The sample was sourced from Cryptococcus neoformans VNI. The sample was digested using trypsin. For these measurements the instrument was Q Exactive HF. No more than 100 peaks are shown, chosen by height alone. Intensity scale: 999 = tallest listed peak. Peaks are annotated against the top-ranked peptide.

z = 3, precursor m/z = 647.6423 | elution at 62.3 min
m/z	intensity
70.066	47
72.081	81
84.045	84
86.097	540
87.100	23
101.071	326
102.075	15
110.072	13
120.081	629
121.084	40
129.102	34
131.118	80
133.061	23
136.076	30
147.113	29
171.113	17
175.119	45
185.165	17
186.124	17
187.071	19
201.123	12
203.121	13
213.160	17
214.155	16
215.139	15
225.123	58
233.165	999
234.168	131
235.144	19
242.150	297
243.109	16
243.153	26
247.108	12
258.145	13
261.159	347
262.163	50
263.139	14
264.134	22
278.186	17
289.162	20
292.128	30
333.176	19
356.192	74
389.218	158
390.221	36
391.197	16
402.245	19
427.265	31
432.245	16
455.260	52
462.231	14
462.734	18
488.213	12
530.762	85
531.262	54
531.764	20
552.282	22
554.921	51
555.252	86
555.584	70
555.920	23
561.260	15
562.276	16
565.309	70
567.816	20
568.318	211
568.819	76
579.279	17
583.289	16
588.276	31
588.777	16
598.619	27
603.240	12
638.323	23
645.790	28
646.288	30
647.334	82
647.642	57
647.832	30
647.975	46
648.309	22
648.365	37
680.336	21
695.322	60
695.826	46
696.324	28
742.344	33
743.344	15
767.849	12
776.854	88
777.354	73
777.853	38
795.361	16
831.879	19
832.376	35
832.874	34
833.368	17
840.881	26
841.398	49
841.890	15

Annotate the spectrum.
| m/z | ion |
|---|---|
| 175.119 | y1 +R |
| 289.162 | y2 +N |
| 402.245 | y3 +I |
| 565.309 | y4 +Y |
| 680.336 | y5 +D |
| 795.361 | y6 +D |
| 462.231 | y7^2 +K |
| 530.762 | y8^2 +H |
| 588.276 | y9^2 +D |
| 645.790 | y10^2 +D |
| 695.322 | y11^2 +V |
| 776.854 | y12^2 +Y |
| 840.881 | y13^2 +Q |
| 598.619 | y14^3 +L |
| 261.159 | b2 +FL |
| 389.218 | b3 +Q |
| 552.282 | b4 +Y |
| 767.849 | y12-H2O^2 |
| 831.879 | y13-H2O^2 |
| 832.376 | y13-NH3^2 |
| 233.165 | a2 |
| 647.642 | p^3 |
| 235.144 | YV-CO internal |
| 263.139 | YV internal |
| 264.134 | QY-CO internal |
| 292.128 | QY internal |
| 391.197 | QYV internal |
| 72.081 | V immonium |
| 84.045 | Q-NH3 immonium |
| 86.097 | L/I immonium |
| 101.071 | Q immonium |
| 110.072 | H immonium |
| 120.081 | F immonium |
| 136.076 | Y immonium |
| 87.100 | L/I immonium isotope |
| 102.075 | Q immonium isotope |
| 121.084 | F immonium isotope |
| 234.168 | a2 isotope |
| 262.163 | b2 isotope |
| 390.221 | b3 isotope |
| 531.262 | y8^2 isotope |
| 531.764 | y8^2 2nd isotope |
| 588.777 | y9^2 isotope |
| 646.288 | y10^2 isotope |
| 647.975 | p^3 isotope |
| 648.309 | p^3 2nd isotope |
| 695.826 | y11^2 isotope |
| 696.324 | y11^2 2nd isotope |
| 777.354 | y12^2 isotope |
| 777.853 | y12^2 2nd isotope |
| 832.874 | y13-NH3^2 isotope |

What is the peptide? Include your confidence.
FLQYVDDHKDDYINR [confident, 99%]
Looks chimeric with: IQNVVYM(+15.99)VGEK, 2+, precursor 648.34. Ions: y1 147.113, b2 242.150, y3 333.176, b3 356.192, y4 432.245, b4 455.260, y5 579.279, y6 742.344